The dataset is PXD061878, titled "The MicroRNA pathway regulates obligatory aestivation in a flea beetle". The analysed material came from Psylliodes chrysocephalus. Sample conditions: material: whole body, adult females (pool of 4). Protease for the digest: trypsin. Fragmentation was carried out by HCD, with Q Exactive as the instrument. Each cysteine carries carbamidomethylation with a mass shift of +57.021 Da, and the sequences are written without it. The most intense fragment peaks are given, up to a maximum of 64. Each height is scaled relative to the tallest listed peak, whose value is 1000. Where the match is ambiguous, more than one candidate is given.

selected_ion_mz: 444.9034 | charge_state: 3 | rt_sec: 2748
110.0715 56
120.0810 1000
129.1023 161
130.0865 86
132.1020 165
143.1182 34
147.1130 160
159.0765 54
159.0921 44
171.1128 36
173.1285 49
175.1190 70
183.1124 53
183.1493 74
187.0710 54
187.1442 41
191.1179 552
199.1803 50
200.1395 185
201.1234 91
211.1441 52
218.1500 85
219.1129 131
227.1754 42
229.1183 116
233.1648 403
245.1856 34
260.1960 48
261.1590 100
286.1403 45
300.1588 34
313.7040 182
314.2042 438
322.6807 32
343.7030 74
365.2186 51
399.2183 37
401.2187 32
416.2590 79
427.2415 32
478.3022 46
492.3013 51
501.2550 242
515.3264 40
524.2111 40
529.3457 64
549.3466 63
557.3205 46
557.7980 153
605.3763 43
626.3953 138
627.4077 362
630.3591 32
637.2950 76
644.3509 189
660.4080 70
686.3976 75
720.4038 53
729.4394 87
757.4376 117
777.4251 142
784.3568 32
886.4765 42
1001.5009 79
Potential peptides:
  AFIDAEHALFAK	very strong
Modified residues: none
Elemental formula: C63H93N15O17
Calculated mass: 1331.6874 Da
Precursor error: +0.7 ppm
Backbone bonds with an ion: 9 of 11
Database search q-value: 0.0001
Source protein: NAD(P) transhydrogenase, mitochondrial (PSYICH_LOCUS5316, A0A9P0CQP4)
Residues: 302-313
Organism: Psylliodes chrysocephalus
Measured neutral mass: 1331.688 Da
Order not shown by the fragments: A1-F2, A5-E6
Peak identities: 110.0715 [H immonium] | 120.0810 [F immonium] | 129.1023 [y1-H2O+] | 130.0865 [y1-NH3+] | 147.1130 [y1+] | 159.0765 [int DA-CO] | 183.1124 [y3++] | 187.0710 [int DA] | 191.1179 [a2+] | 200.1395 [y2-H2O+] | 201.1234 [y2-NH3+] | 218.1500 [y2+] | 219.1129 [b2+] | 229.1183 [int ID] | 233.1648 [int FI-CO] | 261.1590 [int FI] | 343.7030 [y6++] | 365.2186 [y3+] | 399.2183 [y7-H2O++] | 478.3022 [y4+] | 501.2550 [y9++] | 557.7980 [y10++] | 686.3976 [y6+] | 784.3568 [b7+] | 886.4765 [y8+] | 1001.5009 [y9+]